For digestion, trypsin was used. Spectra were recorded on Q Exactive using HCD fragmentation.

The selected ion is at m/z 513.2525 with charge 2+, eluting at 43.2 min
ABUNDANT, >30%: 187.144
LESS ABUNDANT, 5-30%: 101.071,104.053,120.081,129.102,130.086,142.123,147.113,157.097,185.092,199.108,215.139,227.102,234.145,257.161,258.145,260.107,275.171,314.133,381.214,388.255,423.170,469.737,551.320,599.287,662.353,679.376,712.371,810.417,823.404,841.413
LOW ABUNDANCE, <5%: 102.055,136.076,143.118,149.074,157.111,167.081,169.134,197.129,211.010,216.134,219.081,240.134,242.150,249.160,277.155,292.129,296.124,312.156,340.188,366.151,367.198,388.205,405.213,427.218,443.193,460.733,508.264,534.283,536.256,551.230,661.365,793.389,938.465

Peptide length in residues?
9 residues.

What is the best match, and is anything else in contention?
SPELSMFSK (high)

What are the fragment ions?
102.06 (Imm-E), 104.05 (Imm-M), 120.08 (Imm-F), 129.10 (y1-H2O), 130.09 (y1-NH3), 147.11 (y1), 157.10 (a2), 167.08 (b2-H2O), 185.09 (b2), 216.13 (y2-H2O), 234.15 (y2), 296.12 (b3-H2O), 314.13 (b3), 340.19 (internal PEL), 366.15 (internal SMF), 381.21 (y3), 427.22 (b4), 460.73 (y8-H2O^2+), 469.74 (y8^2+), 599.29 (y5), 712.37 (y6), 823.40 (y7-H2O), 841.41 (y7), 938.47 (y8)